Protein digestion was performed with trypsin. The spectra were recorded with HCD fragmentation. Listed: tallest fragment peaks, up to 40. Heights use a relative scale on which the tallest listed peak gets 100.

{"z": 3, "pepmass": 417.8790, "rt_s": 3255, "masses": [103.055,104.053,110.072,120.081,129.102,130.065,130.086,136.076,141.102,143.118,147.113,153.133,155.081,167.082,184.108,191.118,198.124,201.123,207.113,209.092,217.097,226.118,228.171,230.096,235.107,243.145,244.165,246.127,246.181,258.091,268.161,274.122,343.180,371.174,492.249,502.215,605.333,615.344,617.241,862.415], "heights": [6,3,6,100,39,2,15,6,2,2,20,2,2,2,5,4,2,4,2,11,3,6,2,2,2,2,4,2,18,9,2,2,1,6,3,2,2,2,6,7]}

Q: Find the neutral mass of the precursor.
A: Using (m/z − 1.00728) × 3, the mass is 1250.615 Da.

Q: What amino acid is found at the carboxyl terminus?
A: K, lysine.

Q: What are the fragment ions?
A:
104.053  imm. M
120.081  imm. F
129.102  y1-H2O+
130.086  y1-NH3+
147.113  y1+
228.171  y2-H2O+
230.096  internal PC[Carbamidomethyl]-CO
243.145  internal NK
246.127  internal C[Carbamidomethyl]I-CO
246.181  y2+
258.091  internal PC[Carbamidomethyl]
274.122  internal C[Carbamidomethyl]I
371.174  internal PC[Carbamidomethyl]I
492.249  y4+
502.215  internal PC[Carbamidomethyl]IM
605.333  y5+
617.241  internal PC[Carbamidomethyl]IMD
862.415  y7+

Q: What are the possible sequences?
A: FNKPC[Carbamidomethyl]IMDVK (confidence 0.99)

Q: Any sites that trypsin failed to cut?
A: Count: 0.

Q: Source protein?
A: Inositol polyphosphate multikinase (Ipmk, Q7TT16), residues 120 to 129.

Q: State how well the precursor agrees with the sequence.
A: Calc. m/z 417.8790, error 0.0 ppm.